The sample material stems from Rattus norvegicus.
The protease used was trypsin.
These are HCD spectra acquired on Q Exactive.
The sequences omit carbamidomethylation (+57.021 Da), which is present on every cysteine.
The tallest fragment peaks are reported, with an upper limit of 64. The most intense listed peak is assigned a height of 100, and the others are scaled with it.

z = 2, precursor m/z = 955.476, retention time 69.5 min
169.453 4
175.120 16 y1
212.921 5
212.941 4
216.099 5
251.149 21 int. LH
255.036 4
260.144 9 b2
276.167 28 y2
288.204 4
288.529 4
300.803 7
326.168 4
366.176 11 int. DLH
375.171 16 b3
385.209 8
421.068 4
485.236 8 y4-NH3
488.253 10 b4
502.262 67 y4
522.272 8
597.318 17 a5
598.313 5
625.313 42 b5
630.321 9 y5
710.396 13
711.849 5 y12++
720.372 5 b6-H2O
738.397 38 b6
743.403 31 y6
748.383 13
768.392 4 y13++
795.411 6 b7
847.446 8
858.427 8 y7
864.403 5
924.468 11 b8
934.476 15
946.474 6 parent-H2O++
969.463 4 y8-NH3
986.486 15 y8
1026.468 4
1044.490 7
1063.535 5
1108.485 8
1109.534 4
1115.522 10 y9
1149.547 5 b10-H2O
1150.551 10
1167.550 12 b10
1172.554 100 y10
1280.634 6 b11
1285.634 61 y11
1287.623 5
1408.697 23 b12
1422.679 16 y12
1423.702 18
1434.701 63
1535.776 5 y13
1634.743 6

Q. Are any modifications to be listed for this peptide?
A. The answer is no.

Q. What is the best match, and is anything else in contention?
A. MKDLHLGEQDLQPETR, probability 99%

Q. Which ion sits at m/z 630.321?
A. mz=630.321; ion=y5; description=the last 5 residues (QPETR), charge 1+

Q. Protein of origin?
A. Sulfotransferase 1C1 (Sult1c1, P50237), residues 6 to 21; the same sequence is also encoded elsewhere (other genes: 1).

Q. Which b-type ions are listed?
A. b2, b3, b4, b5, b6, b7, b8, b10, b11 and b12.

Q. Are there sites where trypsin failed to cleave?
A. 1 missed, following K2.